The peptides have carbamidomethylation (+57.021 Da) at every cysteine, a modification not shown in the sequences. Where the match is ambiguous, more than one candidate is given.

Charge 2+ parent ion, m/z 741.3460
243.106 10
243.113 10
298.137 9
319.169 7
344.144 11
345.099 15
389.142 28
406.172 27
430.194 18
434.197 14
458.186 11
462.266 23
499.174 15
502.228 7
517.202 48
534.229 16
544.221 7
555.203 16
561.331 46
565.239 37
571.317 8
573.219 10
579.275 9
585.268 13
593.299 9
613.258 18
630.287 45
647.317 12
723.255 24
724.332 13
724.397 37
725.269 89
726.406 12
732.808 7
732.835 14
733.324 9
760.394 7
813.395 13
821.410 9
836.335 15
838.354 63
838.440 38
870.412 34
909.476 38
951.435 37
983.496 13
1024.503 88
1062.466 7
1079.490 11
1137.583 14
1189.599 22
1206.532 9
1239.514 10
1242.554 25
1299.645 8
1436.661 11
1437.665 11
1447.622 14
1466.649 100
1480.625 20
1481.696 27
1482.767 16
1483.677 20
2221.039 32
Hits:
#1 GGDDLDANYVLSSR, 99%
Modifications: none
Chemical formula: C61H96N18O25
Labelled peaks:
243.106 10 ?
243.113 10 ?
298.137 9 ?
319.169 7 ?
344.144 11 internal DDL
345.099 15 b4
389.142 28 ?
406.172 27 ?
430.194 18 a5
434.197 14 ?
458.186 11 b5
462.266 23 y4
499.174 15 ?
502.228 7 ?
517.202 48 ?
534.229 16 ?
544.221 7 ?
555.203 16 b6-H2O
561.331 46 y5
565.239 37 ?
571.317 8 ?
573.219 10 b6
579.275 9 ?
585.268 13 ?
593.299 9 ?
613.258 18 ?
630.287 45 ?
647.317 12 ?
723.255 24 ?
724.332 13 ?
724.397 37 y6
725.269 89 ?
726.406 12 ?
732.808 7 ?
732.835 14 precursor-NH3²⁺
733.324 9 ?
760.394 7 ?
813.395 13 ?
821.410 9 y7-NH3
836.335 15 ?
838.354 63 ?
838.440 38 y7
870.412 34 ?
909.476 38 y8
951.435 37 ?
983.496 13 ?
1024.503 88 y9
1062.466 7 ?
1079.490 11 ?
1137.583 14 y10
1189.599 22 ?
1206.532 9 ?
1239.514 10 ?
1242.554 25 ?
1299.645 8 ?
1436.661 11 ?
1437.665 11 ?
1447.622 14 ?
1466.649 100 ?
1480.625 20 ?
1481.696 27 ?
1482.767 16 ?
1483.677 20 ?
2221.039 32 ?

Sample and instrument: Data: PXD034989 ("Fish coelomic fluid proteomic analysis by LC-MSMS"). The proteins had been digested by trypsin. The mass spectrometer used for acquisition was timsTOF Pro.